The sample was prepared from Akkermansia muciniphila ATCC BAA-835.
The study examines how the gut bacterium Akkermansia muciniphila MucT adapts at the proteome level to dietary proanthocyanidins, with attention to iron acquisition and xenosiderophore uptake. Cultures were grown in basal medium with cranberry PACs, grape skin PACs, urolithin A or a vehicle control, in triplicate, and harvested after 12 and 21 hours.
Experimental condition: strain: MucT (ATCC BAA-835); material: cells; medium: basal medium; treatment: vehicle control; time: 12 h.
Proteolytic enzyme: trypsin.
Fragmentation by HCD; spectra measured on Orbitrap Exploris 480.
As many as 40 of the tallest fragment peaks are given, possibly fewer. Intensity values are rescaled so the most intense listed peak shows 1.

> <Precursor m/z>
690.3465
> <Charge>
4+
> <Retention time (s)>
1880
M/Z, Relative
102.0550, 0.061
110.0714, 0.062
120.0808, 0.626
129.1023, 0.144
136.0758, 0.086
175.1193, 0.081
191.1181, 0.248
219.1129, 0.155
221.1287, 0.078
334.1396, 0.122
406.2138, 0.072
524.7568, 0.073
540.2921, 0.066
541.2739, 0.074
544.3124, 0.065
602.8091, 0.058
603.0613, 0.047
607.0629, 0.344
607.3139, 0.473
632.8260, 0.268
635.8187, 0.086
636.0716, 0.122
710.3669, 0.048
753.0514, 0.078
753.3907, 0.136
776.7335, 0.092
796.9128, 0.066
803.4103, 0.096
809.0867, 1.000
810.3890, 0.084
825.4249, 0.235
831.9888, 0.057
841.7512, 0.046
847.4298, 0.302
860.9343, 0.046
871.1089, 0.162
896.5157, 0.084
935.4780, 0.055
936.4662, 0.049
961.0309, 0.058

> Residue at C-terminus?
Arginine, i.e. R.

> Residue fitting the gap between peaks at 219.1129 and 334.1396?
The spacing of 115.0267 matches aspartate (D), whose residue mass is 115.0269.

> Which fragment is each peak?
- 175.1193: y1 +R
- 540.2921: y4 +AFF
- 406.2138: y6^2+ +RD
- 632.8260: y11^2+
- 753.3907: y13^2+ +QL
- 796.9128: y14^2+ +S
- 825.4249: y15^2+ +G
- 710.3669: y18^3+ +RWH
- 753.0514: y19^3+ +Q
- 776.7335: y20^3+ +A
- 809.0867: y21^3+ +P
- 607.0629: y21^4+
- 847.4298: y22^3+ +D
- 635.8187: y22^4+
- 871.1089: y23^3+ +A
- 219.1129: b2 +FA
- 334.1396: b3 +D
- 191.1181: a2
- 110.0714: immonium H
- 120.0808: immonium F
- 607.3139: y21^4+ iso1
- 636.0716: y22^4+ iso1

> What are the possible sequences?
FADPAQRWHGSQLPAGLDRDAFFR
Confidence: confident